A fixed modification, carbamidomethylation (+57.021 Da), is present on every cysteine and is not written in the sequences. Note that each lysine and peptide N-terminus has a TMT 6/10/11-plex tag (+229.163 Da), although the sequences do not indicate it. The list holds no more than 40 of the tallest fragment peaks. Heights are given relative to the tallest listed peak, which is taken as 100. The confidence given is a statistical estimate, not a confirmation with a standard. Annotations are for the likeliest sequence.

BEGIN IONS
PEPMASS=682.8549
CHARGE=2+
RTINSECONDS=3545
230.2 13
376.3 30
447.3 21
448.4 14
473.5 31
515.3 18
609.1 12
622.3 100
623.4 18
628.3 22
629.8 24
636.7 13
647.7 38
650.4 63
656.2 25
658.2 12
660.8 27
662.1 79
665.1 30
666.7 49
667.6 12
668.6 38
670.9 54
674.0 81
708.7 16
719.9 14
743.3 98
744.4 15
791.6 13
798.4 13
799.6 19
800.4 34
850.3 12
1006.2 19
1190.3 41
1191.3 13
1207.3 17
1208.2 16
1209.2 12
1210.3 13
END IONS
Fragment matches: y5 = 622.3 | y7 +LD = 850.3 | y9 +GV = 1006.2 | b3 +EGV = 515.3 | b4 +L = 628.3 | b5 +D = 743.3 | b9 = 1190.3 | precursor-H2O++ = 674.0 | y5 iso1 = 623.4 | b5 iso1 = 744.4 | b9 iso1 = 1191.3
Best candidate: EGVLDFNADR, 0.99
Mods: only the fixed ones; Calculated mass: 1363.6935 Da; Explained intensity: 37%; Protein: Centrosomal protein of 78 kDa (CEP78, Q5JTW2); Organism: Homo sapiens; Residues the ladder does not order: G2-V3, F6-D9

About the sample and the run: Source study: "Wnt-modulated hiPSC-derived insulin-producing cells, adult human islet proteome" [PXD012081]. Sample from Homo sapiens. The sample: run type: fraction series; material: hiPSC-derived pancreatic endocrine cells and adult pancreatic islets (mixed in TMT pool); extract: basic pH reversed-phase peptide fraction. Proteolysis: trypsin. Spectra from Orbitrap Fusion, fragmentation method CID. The fragment scans are low resolution (about ±0.5 m/z).